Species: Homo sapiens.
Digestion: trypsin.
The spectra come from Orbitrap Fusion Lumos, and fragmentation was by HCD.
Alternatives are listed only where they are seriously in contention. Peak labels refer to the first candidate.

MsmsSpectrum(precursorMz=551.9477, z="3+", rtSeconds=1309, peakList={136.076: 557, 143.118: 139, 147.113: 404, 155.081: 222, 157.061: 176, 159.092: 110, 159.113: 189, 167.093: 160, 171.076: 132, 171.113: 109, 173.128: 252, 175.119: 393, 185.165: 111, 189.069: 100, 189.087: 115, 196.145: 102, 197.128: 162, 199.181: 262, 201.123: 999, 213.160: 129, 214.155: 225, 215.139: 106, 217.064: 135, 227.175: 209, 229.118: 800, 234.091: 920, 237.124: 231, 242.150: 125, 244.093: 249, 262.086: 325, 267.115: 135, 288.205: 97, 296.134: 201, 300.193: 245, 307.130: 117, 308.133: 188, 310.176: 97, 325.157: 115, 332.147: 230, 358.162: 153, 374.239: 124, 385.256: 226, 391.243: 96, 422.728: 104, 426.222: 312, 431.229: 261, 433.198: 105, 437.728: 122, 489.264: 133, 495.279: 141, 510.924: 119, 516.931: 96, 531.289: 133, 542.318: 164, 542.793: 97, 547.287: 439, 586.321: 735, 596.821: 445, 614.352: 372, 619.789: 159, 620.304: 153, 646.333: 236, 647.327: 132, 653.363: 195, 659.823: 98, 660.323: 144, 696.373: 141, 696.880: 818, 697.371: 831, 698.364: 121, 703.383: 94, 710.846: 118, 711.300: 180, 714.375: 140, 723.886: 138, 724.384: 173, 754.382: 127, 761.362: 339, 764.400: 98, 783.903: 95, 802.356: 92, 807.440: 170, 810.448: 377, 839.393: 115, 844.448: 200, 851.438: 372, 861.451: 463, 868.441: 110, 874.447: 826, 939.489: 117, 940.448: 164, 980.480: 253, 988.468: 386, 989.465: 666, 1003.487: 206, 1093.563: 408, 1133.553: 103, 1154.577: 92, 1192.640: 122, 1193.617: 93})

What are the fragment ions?
147.113 y1 +K, 374.239 y3 +NI, 489.264 y4 +D, 586.321 y5 +P, 714.375 y6 +Q, 851.438 y7 +H, 426.222 y7^2, 980.480 y8 +E, 1093.563 y9 +L, 547.287 y9^2, 1192.640 y10 +V, 596.821 y10^2, 653.363 y11^2 +L, 696.880 y12^2 +S, 783.903 y13^2 +C[Propionamide], 262.086 b2 +SC[Propionamide], 940.448 b8, 696.373 y6-H2O, 234.091 a2, 300.193 int SLV

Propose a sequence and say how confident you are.
SC[Propionamide]SLVLEHQPDNIK
ID confidence: fairly high, 90%
Lower-ranked matches: -